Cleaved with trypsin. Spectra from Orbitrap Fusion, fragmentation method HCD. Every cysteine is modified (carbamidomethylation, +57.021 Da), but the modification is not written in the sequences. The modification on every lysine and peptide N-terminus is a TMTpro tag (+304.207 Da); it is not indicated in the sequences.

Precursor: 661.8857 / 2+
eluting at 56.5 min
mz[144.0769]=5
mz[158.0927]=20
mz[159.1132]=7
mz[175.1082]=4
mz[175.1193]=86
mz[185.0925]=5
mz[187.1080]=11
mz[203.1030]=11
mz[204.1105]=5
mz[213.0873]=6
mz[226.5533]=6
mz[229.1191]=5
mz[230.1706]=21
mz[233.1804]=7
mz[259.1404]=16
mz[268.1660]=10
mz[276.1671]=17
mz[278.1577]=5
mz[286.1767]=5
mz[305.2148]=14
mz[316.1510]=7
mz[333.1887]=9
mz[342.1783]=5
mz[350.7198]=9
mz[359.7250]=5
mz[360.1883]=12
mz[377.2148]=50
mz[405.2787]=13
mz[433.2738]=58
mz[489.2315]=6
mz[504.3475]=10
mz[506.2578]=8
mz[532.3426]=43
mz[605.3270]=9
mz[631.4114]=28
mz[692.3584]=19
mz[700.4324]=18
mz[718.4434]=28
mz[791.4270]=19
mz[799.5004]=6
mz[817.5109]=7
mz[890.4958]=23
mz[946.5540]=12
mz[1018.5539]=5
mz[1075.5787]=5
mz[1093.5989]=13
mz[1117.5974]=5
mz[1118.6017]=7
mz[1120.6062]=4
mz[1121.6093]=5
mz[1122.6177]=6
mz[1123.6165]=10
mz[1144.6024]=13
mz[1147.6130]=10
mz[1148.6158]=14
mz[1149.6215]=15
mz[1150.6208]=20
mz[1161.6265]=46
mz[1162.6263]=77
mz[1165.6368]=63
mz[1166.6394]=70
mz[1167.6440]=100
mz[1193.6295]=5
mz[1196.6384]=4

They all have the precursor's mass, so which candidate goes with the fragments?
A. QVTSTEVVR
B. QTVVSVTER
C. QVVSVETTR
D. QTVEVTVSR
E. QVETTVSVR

Selected: C, QVVSVETTR. Matched b and y fragment ions: 5 for A, 3 for B, 14 for C, 3 for D and 5 for E.

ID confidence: 0.99
Identified fragments:
  158.0927 y1-17
  159.1132 internal-VS-28
  175.1082 internal-TT-28
  175.1193 y1
  185.0925 internal-TT-18
  187.1080 internal-VS
  203.1030 internal-TT
  229.1191 internal-VE
  259.1404 y2-17
  268.1660 internal-VVS-18
  276.1671 y2
  286.1767 internal-VVS
  305.2148 cleaved tag
  316.1510 internal-SVE
  360.1883 y3-17
  377.2148 y3
  405.2787 a1
  433.2738 b1
  489.2315 y4-17
  504.3475 a2
  506.2578 y4
  532.3426 b2
  605.3270 y5
  631.4114 b3
  692.3584 y6
  700.4324 b4-18
  718.4434 b4
  791.4270 y7
  799.5004 b5-18
  817.5109 b5
  890.4958 y8
  946.5540 b6